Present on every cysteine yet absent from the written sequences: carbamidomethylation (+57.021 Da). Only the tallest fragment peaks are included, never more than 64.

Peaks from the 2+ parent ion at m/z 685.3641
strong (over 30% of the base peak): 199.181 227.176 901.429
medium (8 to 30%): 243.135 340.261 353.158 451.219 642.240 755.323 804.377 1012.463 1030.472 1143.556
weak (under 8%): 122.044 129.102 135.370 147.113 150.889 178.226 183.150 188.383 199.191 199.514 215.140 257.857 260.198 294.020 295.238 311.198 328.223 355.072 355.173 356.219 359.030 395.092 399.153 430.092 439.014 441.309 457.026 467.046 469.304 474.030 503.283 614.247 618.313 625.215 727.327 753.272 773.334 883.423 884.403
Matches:
1. LLLEPGEDNEIK [firm]
PTMs: none; Chemical formula: C60H100N14O22; Calculated monoisotopic mass: 1368.7137 Da; Precursor error: -0.0 ppm; Matched intensity: 81%; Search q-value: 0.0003; Source protein: Origin recognition complex subunit 3 N-terminal domain-containing protein (PBANKA_0513900, A0A509AGM7); Species: Plasmodium berghei; Precursor neutral mass: 1368.714 Da
Annotation:
ion	m/z
y(1)-H2O	129.102
y(1)	147.113
a(2)	199.181
internal-LE-CO	215.140
b(2)	227.176
internal-LE	243.135
y(2)	260.198
b(3)	340.261
internal-LLE	356.219
internal-PGED	399.153
a(4)	441.309
y(8)++	451.219
b(4)	469.304
y(4)	503.283
y(5)	618.313
internal-PGEDNE	642.240
y(7)	804.377
y(8)-H2O	883.423
y(8)-NH3	884.403
y(8)	901.429
y(9)-H2O	1012.463
y(9)	1030.472
y(10)	1143.556

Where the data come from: The sample originates from Plasmodium berghei ANKA. The study examines how the cGMP-dependent protein kinase PKG controls calcium signals in malaria parasites through its partner protein ICM1. Phosphoproteomic analysis in Plasmodium berghei gametocytes maps a densely phosphorylated ICM1 region whose phosphorylation depends on PKG activity. Experimental condition: strain: ANKA. The proteins underwent trypsin digestion. Acquisition was done on Orbitrap Fusion Lumos.